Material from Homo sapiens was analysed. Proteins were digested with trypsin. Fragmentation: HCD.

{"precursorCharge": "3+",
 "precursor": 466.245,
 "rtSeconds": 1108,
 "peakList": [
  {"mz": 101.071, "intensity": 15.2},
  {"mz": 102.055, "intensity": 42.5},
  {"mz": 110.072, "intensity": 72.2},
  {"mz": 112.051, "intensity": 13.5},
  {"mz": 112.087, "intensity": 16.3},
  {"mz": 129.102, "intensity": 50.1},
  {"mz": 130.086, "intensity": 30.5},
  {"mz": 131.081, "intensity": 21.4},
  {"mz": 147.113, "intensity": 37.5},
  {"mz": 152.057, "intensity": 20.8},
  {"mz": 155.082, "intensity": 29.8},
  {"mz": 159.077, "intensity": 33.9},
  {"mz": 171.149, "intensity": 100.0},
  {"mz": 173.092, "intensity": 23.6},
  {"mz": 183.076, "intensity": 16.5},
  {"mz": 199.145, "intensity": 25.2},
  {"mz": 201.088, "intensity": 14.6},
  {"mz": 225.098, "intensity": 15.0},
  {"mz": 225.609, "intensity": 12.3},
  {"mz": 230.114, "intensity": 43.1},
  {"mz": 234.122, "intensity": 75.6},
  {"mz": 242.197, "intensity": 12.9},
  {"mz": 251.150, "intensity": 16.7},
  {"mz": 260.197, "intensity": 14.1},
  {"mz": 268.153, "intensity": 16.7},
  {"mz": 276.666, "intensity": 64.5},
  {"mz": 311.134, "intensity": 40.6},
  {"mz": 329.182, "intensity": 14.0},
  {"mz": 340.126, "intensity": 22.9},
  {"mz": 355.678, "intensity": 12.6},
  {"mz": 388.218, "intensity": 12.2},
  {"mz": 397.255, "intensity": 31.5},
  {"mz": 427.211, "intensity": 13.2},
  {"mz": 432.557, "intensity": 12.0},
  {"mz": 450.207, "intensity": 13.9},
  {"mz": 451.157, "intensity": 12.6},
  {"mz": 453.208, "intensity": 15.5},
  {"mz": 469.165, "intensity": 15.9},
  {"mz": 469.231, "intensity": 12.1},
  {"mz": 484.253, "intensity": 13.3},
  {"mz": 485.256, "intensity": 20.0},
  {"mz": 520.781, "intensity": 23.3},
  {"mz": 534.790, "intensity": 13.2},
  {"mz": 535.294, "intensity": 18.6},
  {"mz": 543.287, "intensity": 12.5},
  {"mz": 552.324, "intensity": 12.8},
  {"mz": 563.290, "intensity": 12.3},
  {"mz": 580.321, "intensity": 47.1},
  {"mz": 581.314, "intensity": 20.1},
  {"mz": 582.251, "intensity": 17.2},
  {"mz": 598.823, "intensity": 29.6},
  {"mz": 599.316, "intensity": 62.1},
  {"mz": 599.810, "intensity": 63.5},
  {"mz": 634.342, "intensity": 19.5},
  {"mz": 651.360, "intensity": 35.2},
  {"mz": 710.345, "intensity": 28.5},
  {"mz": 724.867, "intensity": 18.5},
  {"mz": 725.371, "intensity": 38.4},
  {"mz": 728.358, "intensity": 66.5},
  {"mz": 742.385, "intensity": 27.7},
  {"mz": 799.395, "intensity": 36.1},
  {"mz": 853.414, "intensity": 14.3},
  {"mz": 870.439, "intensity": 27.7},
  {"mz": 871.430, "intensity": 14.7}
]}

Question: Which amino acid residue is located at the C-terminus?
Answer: That is lysine (K).

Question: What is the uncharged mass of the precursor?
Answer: Applying (m/z − 1.00728) × 3 yields 1395.713 Da.

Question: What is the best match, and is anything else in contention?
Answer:
- EAQRIAESN[Deamidated]HIK | 0.98

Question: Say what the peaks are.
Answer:
  101.071 imm. Q
  102.055 a1
  110.072 imm. H
  112.087 imm. R-NH3
  129.102 y1-H2O
  130.086 y1-NH3
  147.113 y1
  173.092 a2
  183.076 b2-H2O
  201.088 b2
  234.122 b4-H2O(2+)
  251.150 int(HI)
  260.197 y2
  311.134 b3-H2O
  340.126 int(SN[Deamidated]H)
  355.678 y6-H2O(2+)
  397.255 y3
  453.208 int(SN[Deamidated]HI)
  469.165 int(ESN[Deamidated]H)
  534.790 y9(2+)
  580.321 b5-H2O
  598.823 y10(2+)
  599.316 y5
  634.342 y11(2+)
  651.360 b6-H2O
  710.345 y6-H2O
  728.358 y6
  799.395 y7

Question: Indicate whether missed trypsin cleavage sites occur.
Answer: 1, C-terminal to R4.

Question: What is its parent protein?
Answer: Alpha-actinin-4 (ACTN4, O43707), residues 593 to 604.

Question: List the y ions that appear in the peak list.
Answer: y1, y2, y3, y5, y6, y7, y9, y10 and y11.